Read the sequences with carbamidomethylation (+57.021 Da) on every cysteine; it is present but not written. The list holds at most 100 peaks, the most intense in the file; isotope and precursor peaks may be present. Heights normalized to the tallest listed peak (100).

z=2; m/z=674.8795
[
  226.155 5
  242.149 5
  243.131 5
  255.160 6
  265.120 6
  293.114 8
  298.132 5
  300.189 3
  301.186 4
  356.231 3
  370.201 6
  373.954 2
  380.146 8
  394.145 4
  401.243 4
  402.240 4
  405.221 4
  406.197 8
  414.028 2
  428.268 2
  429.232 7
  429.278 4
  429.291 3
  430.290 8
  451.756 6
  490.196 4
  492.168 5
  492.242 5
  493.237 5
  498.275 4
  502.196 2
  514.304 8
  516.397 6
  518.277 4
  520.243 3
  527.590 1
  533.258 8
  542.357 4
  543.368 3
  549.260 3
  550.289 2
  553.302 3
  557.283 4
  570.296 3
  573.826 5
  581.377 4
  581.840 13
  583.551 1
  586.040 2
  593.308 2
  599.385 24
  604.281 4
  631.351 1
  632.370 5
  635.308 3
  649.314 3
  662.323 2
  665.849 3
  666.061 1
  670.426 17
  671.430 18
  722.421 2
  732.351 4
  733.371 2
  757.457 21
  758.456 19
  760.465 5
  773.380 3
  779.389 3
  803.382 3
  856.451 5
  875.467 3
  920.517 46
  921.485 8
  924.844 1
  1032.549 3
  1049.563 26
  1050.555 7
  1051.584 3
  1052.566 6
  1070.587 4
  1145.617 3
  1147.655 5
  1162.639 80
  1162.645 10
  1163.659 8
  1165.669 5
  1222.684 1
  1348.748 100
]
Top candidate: SVLEYSAGLGKPK 99%
PTMs: none
Formula: C61H101N15O19
Calculated mass: 1347.7398 Da
Bonds covered: 10 of 12
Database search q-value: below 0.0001
Taxon: Flavobacterium johnsoniae
Measured neutral mass: 1347.744 Da
Order not shown by the fragments: G10-K11, P12-K13
Peak identities: precursor at 1348.75 | y9 at 920.52 | y10 at 1049.56 | y6 at 599.39 | y8 at 757.46 | y8 M+1 at 758.46 | y7 at 670.43 | y11 at 1162.65 | int. LEY at 406.20 | int. EYS at 380.15 | b4 at 429.23 | y9-H2O 2+ at 451.76 | y2-H2O at 226.16 | int. AGL at 242.15 | b7-H2O at 732.35 | y5 at 542.36 | y4 at 429.28 | b3 at 300.19 | b11 2+ at 553.30 | y10-NH3 at 1032.55 | int. GLGK at 356.23 | y11-NH3 at 1145.62 | b12-NH3 2+ at 593.31 | y12 2+ at 631.35

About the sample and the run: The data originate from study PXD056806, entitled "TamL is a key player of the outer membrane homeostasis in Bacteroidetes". The sample derives from Flavobacterium johnsoniae. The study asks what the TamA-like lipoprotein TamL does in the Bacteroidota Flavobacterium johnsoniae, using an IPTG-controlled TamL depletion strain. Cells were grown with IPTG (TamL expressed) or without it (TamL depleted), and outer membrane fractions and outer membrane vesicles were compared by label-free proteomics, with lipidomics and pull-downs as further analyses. Sample details: medium: CYE medium. Cleavage enzyme: trypsin. The spectra were recorded on timsTOF Pro.